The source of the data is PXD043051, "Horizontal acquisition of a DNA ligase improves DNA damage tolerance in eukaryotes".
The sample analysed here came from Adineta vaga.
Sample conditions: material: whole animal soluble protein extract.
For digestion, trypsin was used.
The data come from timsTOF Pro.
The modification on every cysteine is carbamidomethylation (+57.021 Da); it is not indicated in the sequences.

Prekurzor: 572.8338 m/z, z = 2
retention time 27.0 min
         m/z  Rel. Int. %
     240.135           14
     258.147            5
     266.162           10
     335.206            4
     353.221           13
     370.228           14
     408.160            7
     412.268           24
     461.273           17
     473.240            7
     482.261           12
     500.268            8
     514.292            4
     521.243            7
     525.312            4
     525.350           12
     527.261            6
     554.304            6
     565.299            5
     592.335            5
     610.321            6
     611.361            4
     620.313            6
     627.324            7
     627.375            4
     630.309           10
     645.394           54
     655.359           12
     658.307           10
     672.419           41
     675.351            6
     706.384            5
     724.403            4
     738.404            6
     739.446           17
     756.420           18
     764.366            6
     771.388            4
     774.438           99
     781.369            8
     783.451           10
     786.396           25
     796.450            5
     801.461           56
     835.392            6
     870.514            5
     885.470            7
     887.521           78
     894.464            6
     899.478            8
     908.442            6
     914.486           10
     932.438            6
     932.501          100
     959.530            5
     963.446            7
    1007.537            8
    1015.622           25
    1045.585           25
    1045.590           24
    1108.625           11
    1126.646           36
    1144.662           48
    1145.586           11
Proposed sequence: VLMEFIHKK - confident
PTMs: none
Calculated mass: 1143.6474 Da
Mass error: +4.9 ppm
Measured neutral mass: 1143.653 Da
Residues the ladder does not order: H7-K9
Annotation: y3 412.27, y4 525.35, y5 672.42, y6 801.46, y7 932.50, y8 1045.59, b4 473.24, b5 620.31, y6-H2O 783.45, y7-H2O 914.49, y8-H2O++ 514.29, internal MEF 408.16, internal LMEF 521.24, internal EFIH 527.26